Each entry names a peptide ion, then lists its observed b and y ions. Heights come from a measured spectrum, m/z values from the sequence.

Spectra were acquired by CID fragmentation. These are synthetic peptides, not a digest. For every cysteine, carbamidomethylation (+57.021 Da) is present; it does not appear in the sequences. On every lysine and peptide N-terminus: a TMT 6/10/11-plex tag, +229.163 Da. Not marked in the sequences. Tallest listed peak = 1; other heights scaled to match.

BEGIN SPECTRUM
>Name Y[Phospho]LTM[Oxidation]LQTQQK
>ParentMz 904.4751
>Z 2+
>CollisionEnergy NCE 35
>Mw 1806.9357
733.441[1.000] y4
861.499[0.780] y5
974.583[0.750] y6
376.276[0.560] y1
504.334[0.550] y2
473.200[0.520] b1
1075.510[0.520] b6
834.367[0.480] b4
586.284[0.420] b2
947.451[0.400] b5
1222.666[0.390] y8
632.393[0.350] y3
1335.750[0.340] y9
1432.674[0.340] b9
1121.619[0.250] y7
487.795[0.230] y6 2+
1304.616[0.210] b8
687.332[0.160] b3
431.253[0.050] y5 2+
1176.557[0.040] b7
611.837[0.030] y8 2+
561.313[0.020] y7 2+
END SPECTRUM

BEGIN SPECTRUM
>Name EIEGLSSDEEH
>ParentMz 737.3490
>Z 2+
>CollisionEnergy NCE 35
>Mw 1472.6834
1318.621[1.000] b10
1060.536[0.432] b8
1189.579[0.341] b9
771.445[0.295] b5
601.339[0.205] b3
658.361[0.205] b4
703.253[0.205] y6
858.477[0.159] b6
873.358[0.159] y8
359.213[0.136] b1
472.297[0.136] b2
1115.485[0.136] y10
616.221[0.114] y5
1002.401[0.091] y9
414.162[0.068] y3
945.509[0.068] b7
285.119[0.045] y2
529.189[0.045] y4
558.246[0.045] y10 2+
816.337[0.045] y7
END SPECTRUM

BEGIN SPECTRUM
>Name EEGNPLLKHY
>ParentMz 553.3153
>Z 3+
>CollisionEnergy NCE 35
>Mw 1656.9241
670.403[1.000] b8 2+
659.320[0.310] b4
319.140[0.170] y2
676.398[0.170] y3
500.313[0.140] y6 2+
789.482[0.110] y4
869.457[0.060] b6
545.277[0.050] b3
395.245[0.040] y4 2+
338.703[0.030] y3 2+
488.255[0.020] b2
585.845[0.020] y8 2+
738.932[0.020] b9 2+
982.541[0.020] b7
359.213[0.010] b1
999.619[0.010] y6
END SPECTRUM